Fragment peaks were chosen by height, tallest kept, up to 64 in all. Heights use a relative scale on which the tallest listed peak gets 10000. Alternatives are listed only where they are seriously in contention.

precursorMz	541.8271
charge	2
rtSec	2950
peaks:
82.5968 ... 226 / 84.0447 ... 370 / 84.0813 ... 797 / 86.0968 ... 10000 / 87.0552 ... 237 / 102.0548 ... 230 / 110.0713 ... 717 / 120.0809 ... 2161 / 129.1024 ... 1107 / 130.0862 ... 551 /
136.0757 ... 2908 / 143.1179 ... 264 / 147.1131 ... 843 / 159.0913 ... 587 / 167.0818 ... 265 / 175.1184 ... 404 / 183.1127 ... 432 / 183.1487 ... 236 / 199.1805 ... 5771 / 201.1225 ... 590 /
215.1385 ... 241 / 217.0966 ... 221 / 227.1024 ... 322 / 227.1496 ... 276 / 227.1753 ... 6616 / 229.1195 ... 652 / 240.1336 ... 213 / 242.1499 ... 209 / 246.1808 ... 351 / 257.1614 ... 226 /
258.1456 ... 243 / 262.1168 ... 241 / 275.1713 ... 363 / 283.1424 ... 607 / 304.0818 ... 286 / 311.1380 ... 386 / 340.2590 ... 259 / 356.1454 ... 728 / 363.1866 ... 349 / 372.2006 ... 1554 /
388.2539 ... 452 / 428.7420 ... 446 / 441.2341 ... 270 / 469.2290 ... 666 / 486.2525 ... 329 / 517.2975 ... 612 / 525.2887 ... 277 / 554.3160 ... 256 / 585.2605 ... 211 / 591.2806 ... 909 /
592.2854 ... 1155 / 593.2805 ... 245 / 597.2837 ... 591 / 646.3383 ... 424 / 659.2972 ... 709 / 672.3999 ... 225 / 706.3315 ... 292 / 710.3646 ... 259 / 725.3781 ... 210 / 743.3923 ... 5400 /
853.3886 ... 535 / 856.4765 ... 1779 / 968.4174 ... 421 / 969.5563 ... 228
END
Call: ILLPEELQK (0.99)
Modifications: none; Formula: C50H87N11O15; Error: +1.2 ppm; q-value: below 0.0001; Measured neutral mass: 1081.640 Da; Order taken from the database: none
Labelled peaks: 84.04 (imm E-H2O) | 84.08 (imm K-NH3) | 86.10 (imm L/I) | 102.05 (imm E) | 129.10 (y1-H2O) | 130.09 (y1-NH3) | 147.11 (y1) | 199.18 (a2) | 227.10 (internal PE) | 227.18 (b2) | 242.15 (internal LQ) | 257.16 (y2-H2O) | 258.15 (y2-NH3) | 275.17 (y2) | 340.26 (b3) | 356.15 (internal PEE) | 372.20 (y6++) | 388.25 (y3) | 428.74 (y7++) | 469.23 (internal LPEE) | 517.30 (y4) | 597.28 (internal PEELQ) | 646.34 (y5) | 725.38 (y6-H2O) | 743.39 (y6) | 856.48 (y7) | 969.56 (y8)

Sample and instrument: Species sampled: Maribacter sp. MAR_2009_72. Sample conditions: strain: MAR_2009_72 (DSM 29384); material: cells; medium: HaHa_100V with 0.3 g/L casamino acids; treatment: galactose; dose: 2 g/L; time: harvest at OD600 0.25. Proteolytic enzyme: trypsin. Instrument: Q Exactive HF (fragmentation by HCD).